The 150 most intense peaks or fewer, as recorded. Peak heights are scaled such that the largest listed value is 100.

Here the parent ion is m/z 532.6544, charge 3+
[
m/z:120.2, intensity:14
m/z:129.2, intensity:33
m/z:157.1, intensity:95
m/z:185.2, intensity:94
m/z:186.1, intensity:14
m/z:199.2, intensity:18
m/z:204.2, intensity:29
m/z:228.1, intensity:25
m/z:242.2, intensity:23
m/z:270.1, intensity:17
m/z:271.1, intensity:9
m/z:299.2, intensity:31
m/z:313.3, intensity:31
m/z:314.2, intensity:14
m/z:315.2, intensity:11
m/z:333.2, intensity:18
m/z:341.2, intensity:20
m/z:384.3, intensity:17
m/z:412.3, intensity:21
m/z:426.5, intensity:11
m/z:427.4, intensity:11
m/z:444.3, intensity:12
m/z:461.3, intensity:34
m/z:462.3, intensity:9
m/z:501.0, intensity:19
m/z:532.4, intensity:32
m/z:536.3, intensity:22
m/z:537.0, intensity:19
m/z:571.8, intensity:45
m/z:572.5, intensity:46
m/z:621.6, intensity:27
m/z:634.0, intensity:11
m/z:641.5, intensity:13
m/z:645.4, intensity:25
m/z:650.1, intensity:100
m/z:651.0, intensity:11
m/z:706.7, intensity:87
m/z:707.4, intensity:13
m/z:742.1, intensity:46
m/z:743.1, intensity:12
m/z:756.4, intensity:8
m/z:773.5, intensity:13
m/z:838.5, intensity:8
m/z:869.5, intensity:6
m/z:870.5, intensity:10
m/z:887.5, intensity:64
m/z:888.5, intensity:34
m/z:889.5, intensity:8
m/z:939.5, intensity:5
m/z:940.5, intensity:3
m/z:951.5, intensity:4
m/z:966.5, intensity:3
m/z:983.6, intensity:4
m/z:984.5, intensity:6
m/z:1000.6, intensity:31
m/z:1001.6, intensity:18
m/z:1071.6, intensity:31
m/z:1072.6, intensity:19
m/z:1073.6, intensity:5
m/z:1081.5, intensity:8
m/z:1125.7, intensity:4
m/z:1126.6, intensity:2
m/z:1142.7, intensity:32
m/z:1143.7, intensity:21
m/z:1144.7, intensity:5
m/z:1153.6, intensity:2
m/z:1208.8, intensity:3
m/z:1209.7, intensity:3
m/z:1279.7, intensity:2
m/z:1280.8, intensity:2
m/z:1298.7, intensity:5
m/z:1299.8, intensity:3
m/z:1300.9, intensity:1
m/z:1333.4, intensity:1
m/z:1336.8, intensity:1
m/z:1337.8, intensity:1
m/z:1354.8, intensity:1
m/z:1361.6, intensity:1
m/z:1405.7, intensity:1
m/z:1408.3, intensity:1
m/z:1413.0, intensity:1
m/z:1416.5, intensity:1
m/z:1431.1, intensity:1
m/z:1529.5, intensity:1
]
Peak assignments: 204.2 [y2 +GK] | 333.2 [y3 +E] | 461.3 [y4 +K] | 645.4 [y6 +AI] | 773.5 [y7 +Q] | 887.5 [y8 +N] | 1000.6 [y9 +I] | 501.0 [y9^2] | 1071.6 [y10 +A] | 536.3 [y10^2] | 1142.7 [y11 +A] | 571.8 [y11^2] | 621.6 [y12^2 +V] | 1298.7 [y13 +G] | 650.1 [y13^2] | 706.7 [y14^2 +L] | 742.1 [y15^2 +A] | 185.2 [b2 +IA] | 412.3 [b9^2] | 951.5 [b10 +Q] | 129.2 [y1-18] | 756.4 [y7-17] | 869.5 [y8-18] | 870.5 [y8-17] | 983.6 [y9-17] | 1125.7 [y11-17] | 1280.8 [y13-18] | 157.1 [a2] | 270.1 [a3] | 444.3 [y8^2 or y4-17] | 462.3 [y4+i] | 888.5 [y8+i] | 1001.6 [y9+i] | 1072.6 [y10+i] | 1126.6 [y11-17+i] | 1143.7 [y11+i] | 1299.8 [y13+i]
Peptide matches: {"IALGVAAINQAIKEGK": "99%"}
Modifications: none; Elemental formula: C71H126N20O21; Calculated mass: 1594.9406 Da; Mass error: +0.5 ppm; Source protein: IQ motif containing GTPase activating protein 3 (Iqgap3, F8VQ29); Position in protein: 610-625; Protein's organism: Mus musculus; Measured neutral mass: 1594.941 Da; Residues the ladder does not order: A11-I12, G15-K16

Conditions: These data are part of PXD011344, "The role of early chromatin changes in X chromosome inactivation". Source organism: Mus musculus. Experimental condition: strain: TX1072 female embryonic stem cell line or derived clone; material: embryonic stem cell nuclear extract; extract: anti-FLAG immunoprecipitation, on-bead digest. The peptides result from digestion with trypsin. Spectra were acquired by HCD fragmentation; the instrument was Orbitrap Fusion. Expect fragment mass errors of up to 0.5 m/z.